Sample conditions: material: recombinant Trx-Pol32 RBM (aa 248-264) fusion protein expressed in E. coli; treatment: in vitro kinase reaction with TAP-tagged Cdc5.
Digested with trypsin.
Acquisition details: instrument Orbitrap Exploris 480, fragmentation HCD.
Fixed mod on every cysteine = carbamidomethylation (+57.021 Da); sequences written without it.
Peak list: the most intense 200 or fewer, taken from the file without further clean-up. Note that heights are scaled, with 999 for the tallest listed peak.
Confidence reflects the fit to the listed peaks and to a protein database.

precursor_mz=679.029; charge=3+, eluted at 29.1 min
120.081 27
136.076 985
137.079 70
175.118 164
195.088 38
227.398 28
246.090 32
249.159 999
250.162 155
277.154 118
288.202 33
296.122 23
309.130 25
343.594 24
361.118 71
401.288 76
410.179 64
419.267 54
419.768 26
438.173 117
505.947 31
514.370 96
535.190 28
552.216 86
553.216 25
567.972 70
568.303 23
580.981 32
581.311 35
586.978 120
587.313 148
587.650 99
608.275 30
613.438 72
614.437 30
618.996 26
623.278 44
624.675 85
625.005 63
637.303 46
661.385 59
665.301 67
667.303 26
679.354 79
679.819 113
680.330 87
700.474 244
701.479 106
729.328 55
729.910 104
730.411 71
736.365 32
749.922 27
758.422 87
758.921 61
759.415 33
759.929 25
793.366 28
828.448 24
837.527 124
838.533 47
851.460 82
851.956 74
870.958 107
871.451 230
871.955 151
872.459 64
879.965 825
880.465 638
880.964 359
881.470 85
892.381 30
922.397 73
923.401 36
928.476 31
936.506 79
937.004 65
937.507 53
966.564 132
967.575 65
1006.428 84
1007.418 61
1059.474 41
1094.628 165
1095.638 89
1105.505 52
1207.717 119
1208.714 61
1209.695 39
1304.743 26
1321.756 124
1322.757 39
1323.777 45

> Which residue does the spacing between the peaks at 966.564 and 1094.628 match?
It works out to 128.064, which fits glutamine (Q) (residue mass 128.059).

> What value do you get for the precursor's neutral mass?
Result 2034.065 Da; calc: (m/z − 1.00728) × 3.

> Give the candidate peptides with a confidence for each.
1. YIGGEGHNLQEHSVILIR (confident)

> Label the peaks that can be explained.
249.159 a2, 136.076 Imm-Y, 879.965 y16(2+), 880.465 y16(2+) isotope, 880.964 y16(2+) 2nd isotope, 700.474 y6, 871.451 y16-NH3(2+), 1094.628 y9, 175.118 y1, 250.162 a2 isotope, 871.955 y16-NH3(2+) isotope, 587.313 y16(3+) isotope, 966.564 y8, 837.527 y7, 1321.756 y11, 586.978 y16(3+), 1207.717 y10, 277.154 b2, 438.173 int. EGHN, 870.958 y16-H2O(2+), 701.479 y6 isotope, 729.910 y12(2+), 587.650 y16(3+) 2nd isotope, 514.370 y4, 1095.638 y9 isotope, 758.422 y13(2+), 881.470 y16(2+) 3rd isotope, 624.675 y17(3+), 851.460 y15(2+), 936.506 y17(2+), 401.288 y3, 851.956 y15(2+) isotope, 613.438 y5, 730.411 y12(2+) isotope, 137.079 Imm-Y isotope, 567.972 y15(3+), 937.004 y17(2+) isotope, 967.575 y8 isotope, 872.459 y16-NH3(2+) 2nd isotope, 625.005 y17(3+) isotope, 758.921 y13(2+) isotope, 1208.714 y10 isotope, 661.385 y11(2+), 419.267 y7(2+), 937.507 y17(2+) 2nd isotope, 838.533 y7 isotope, 1322.757 y11 isotope, 195.088 int. GH, 288.202 y2, 614.437 y5 isotope, 419.768 y7(2+) isotope, 309.130 int. GHN, 568.303 y15(3+) isotope